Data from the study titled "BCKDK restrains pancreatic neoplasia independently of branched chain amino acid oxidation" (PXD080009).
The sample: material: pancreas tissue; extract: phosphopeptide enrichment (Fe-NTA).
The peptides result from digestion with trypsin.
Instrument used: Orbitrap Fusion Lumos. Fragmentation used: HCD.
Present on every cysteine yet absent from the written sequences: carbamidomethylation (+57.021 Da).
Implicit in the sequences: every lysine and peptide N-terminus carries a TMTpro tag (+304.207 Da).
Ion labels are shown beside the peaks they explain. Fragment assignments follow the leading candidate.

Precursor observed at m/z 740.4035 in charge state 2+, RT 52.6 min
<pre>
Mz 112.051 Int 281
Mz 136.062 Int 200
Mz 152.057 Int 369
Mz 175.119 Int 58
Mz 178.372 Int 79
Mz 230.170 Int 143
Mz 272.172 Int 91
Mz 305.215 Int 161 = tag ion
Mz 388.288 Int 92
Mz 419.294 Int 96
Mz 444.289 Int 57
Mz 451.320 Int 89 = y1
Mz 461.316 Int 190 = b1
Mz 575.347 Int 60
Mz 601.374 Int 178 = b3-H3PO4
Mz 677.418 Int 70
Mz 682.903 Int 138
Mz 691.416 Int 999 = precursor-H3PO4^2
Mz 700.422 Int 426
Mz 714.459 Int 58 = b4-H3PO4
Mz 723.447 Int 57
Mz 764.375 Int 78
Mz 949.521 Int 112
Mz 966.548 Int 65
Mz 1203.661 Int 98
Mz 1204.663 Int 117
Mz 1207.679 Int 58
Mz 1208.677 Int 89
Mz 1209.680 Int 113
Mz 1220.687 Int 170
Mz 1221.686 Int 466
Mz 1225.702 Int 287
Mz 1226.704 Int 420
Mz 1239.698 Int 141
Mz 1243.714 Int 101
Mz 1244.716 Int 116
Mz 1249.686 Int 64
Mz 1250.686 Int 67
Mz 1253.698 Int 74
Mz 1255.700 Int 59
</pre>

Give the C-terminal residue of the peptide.
Lysine [K].

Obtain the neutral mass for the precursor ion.
1478.792 Da, which is the difference m/z − 1.00728 multiplied by 2.

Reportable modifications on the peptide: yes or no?
Yes, record phosphorylation on S3.

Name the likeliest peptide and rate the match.
RAS(+79.97)LCGK (confident)

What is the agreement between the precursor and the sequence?
Calc. m/z 740.4036, error -0.1 ppm.

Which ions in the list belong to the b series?
b1.

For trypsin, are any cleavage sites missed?
1 found, after R1.